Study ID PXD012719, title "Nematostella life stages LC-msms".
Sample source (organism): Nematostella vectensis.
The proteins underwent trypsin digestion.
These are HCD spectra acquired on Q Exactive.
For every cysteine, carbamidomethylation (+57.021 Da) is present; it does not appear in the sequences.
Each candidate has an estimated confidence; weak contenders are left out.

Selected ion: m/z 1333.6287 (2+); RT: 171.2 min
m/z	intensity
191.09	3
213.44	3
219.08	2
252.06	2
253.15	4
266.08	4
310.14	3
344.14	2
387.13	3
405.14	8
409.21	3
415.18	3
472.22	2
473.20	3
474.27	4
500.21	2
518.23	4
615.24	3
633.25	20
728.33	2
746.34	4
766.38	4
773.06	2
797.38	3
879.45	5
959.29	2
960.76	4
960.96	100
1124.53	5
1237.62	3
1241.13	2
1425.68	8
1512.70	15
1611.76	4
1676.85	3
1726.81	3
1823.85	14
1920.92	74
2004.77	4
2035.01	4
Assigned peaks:
- y4, 474.27
- y6, 766.38
- y7, 879.45
- y9, 1124.53
- y10, 1237.62
- y12, 1425.68
- y13, 1512.70
- y14, 1611.76
- y15, 1726.81
- y16, 1823.85
- y17, 1920.92
- y17(2+), 960.96
- b2, 219.08
- b4, 405.14
- b5, 518.23
- b6, 633.25
- b7, 746.34
- y14-H2O(2+), 797.38
- b4-H2O, 387.13
- b5-H2O, 500.21
- b6-H2O, 615.24
- b7-H2O, 728.33
- a2, 191.09
- internal PPD, 310.14
- internal DID, 344.14
- internal PPDV, 409.21
- internal ADID, 415.18
Peptide candidates:
#1 SMADIDLPPDVSGMINMLYEGLER (99%)
Modified residues: none
Bonds covered: 15 of 23
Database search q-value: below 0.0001
From protein: NACHT domain-containing protein (NEMVEDRAFT_v1g94204, A7RUS0)
Residues: 525-548
Taxon: Nematostella vectensis
Measured neutral mass: 2665.243 Da
Stretches of unproven order: S1-M2, A3-D4, G13-M14, N16-M17, Y19-E20, G21-R24